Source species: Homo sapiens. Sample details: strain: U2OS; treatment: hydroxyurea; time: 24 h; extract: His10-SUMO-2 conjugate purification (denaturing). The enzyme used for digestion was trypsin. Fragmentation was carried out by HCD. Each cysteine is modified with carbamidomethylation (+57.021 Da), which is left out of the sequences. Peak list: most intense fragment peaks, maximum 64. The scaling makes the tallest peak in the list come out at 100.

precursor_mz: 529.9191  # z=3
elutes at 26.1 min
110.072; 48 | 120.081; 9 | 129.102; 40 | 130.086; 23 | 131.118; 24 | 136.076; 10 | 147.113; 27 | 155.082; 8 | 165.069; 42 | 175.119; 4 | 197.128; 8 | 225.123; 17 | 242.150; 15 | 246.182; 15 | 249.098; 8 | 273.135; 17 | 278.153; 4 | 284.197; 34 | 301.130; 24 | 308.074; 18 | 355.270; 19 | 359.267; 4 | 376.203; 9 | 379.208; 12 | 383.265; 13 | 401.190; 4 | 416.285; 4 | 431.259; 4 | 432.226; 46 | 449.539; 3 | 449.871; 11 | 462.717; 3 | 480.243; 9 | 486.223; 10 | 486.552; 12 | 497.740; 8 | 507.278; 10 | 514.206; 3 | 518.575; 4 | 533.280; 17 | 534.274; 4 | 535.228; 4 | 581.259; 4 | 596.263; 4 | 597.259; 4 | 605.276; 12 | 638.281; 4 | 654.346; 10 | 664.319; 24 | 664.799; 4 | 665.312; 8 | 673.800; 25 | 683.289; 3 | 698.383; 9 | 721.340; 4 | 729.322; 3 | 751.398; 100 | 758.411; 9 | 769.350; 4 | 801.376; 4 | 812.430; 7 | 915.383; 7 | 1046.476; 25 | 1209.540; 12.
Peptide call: LQHYTSGHMTPGMK [confident, 99%]
Formula: C68H106N20O20S2
Calculated monoisotopic mass: 1586.7334 Da
Error: +1.3 ppm
Backbone bonds with an ion: 9 of 13
Protein match: Ephrin type-B receptor 2 (EPHB2, P29323)
Organism: Homo sapiens
Measured neutral mass: 1586.735 Da
Peak annotations:
110.072; 48 "imm H" | 120.081; 9 "?" | 129.102; 40 "y1-H2O" | 130.086; 23 "y1-NH3" | 131.118; 24 "?" | 136.076; 10 "imm Y" | 147.113; 27 "y1" | 155.082; 8 "?" | 165.069; 42 "?" | 175.119; 4 "?" | 197.128; 8 "?" | 225.123; 17 "b2-NH3" | 242.150; 15 "b2" | 246.182; 15 "?" | 249.098; 8 "?" | 273.135; 17 "?" | 278.153; 4 "y2" | 284.197; 34 "?" | 301.130; 24 "?" | 308.074; 18 "?" | 355.270; 19 "?" | 359.267; 4 "?" | 376.203; 9 "?" | 379.208; 12 "b3" | 383.265; 13 "?" | 401.190; 4 "y7^2" | 416.285; 4 "?" | 431.259; 4 "?" | 432.226; 46 "y4" | 449.539; 3 "y12^3" | 449.871; 11 "?" | 462.717; 3 "b8^2" | 480.243; 9 "?" | 486.223; 10 "?" | 486.552; 12 "?" | 497.740; 8 "?" | 507.278; 10 "?" | 514.206; 3 "?" | 518.575; 4 "?" | 533.280; 17 "y5" | 534.274; 4 "?" | 535.228; 4 "?" | 581.259; 4 "?" | 596.263; 4 "y11-H2O^2" | 597.259; 4 "?" | 605.276; 12 "y11^2" | 638.281; 4 "?" | 654.346; 10 "?" | 664.319; 24 "y6" | 664.799; 4 "y12-H2O^2" | 665.312; 8 "?" | 673.800; 25 "y12^2" | 683.289; 3 "?" | 698.383; 9 "?" | 721.340; 4 "?" | 729.322; 3 "y13-NH3^2" | 751.398; 100 "?" | 758.411; 9 "?" | 769.350; 4 "b7-H2O" | 801.376; 4 "y7" | 812.430; 7 "?" | 915.383; 7 "?" | 1046.476; 25 "y10" | 1209.540; 12 "y11".